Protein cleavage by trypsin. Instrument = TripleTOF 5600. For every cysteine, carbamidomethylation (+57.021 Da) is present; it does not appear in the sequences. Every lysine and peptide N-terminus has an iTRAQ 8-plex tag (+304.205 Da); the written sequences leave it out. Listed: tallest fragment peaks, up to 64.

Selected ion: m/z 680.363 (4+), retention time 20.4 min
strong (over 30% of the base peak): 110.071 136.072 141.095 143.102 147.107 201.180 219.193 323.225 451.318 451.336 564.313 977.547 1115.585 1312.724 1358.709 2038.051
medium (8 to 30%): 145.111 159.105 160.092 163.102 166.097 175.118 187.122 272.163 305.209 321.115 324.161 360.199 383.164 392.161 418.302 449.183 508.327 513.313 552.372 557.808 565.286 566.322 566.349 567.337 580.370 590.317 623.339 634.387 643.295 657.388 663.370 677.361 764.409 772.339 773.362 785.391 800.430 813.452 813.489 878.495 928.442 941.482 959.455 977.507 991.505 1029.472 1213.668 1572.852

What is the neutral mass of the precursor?
From (m/z − 1.00728) × 4 we get 2717.423 Da.

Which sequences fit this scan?
QMVTNVHVVPYPPEEQDK
Confidence: near certain
Not ruled out: none found

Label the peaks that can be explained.
451.318 is y1, 110.071 is immonium H, 977.547 is b6, 1312.724 is b9, 2038.051 is y15-H2O, 564.313 is b2, 1213.668 is b8, 1572.852 is b11, 557.808 is b7++, 565.286 is y7-NH3++, 663.370 is b3, 566.349 is y2

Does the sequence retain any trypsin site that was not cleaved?
Missed sites: 0.

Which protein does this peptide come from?
Peptidase A1 domain-containing protein (Ahy_B01g052243, A0A445ANX3), residues 357 to 374.